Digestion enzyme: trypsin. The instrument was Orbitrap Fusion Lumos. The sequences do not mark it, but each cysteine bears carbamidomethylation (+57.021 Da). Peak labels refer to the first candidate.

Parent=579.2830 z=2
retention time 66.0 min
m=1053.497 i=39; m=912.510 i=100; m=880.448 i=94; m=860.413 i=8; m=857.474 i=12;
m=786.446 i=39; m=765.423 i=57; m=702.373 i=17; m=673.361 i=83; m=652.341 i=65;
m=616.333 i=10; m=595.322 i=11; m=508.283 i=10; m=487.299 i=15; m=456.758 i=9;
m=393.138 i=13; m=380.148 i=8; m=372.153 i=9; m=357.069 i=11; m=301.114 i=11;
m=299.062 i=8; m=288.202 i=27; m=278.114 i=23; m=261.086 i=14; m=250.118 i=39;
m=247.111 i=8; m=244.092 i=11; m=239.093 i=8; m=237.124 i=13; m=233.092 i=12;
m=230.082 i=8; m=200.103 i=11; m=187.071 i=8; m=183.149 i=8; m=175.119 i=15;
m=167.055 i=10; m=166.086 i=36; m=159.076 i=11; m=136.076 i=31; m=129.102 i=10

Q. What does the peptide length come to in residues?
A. It has 10 residues.

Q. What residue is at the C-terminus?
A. R = arginine.

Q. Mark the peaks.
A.
136.08,imm Y
175.12,y1
250.12,a2
261.09,b2-NH3
278.11,b2
393.14,b3
595.32,y5
652.34,y6
765.42,y7
880.45,y8

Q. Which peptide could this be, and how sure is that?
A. NYDLGTGVYR, near certain

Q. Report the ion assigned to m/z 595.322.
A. m/z 595.322 is due to y5, that is, the last 5 residues (TGVYR), charge 1+.

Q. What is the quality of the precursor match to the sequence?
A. The calculated m/z comes out at 579.2829, for an error of +0.1 ppm.

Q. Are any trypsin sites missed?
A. The peptide contains none.

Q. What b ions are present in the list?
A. b2 and b3.